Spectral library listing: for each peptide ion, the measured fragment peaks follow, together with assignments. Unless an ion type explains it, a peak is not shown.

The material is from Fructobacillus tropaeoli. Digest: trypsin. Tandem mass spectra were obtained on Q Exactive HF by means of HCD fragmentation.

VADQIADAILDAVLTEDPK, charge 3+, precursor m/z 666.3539
70.0657	4	immonium P
72.0813	37	immonium V
74.0604	2	y1²⁺
84.0446	1	immonium E-H2O
84.0811	5	immonium K-NH3
86.0968	100	immonium L/I
88.0395	1	immonium D
101.1073	2	immonium K
129.1025	6	y1-H2O
143.1176	6	a2
147.1122	5	y1
159.0767	2	int(AD-CO)
171.1123	6	b2
185.1276	1	int(IA)
185.1645	1	int(VL-CO)
187.0700	4	int(AD)
187.1447	1	int(LT-CO)
201.1222	1	int(LD-CO)
213.1588	3	int(VL)
215.1387	2	int(LT)
226.1547	7	y2-H2O
227.1747	1	int(IL)
229.1181	11	int(LD)
231.0968	1	int(TE)
244.0917	4	int(DQ)
244.1651	52	y2
258.1081	2	int(ADA)
286.1386	5	b3
300.1551	6	int(IAD)
315.1295	4	int(ADQ)
342.2023	2	int(ILD)
346.1242	3	int(TED)
357.1750	3	int(DQI)
359.1926	3	y3
371.1879	2	int(IADA)
399.2224	3	int(LDAV)
414.1963	3	b4
428.2136	4	int(ADQI)
459.2088	2	int(LTED)
488.2328	4	y4
527.2795	4	b5
589.2818	11	y5
598.3140	1	b6
702.3657	11	y6
713.3454	2	b7
784.3747	2	b8
801.4307	2	y7
Probability: 99%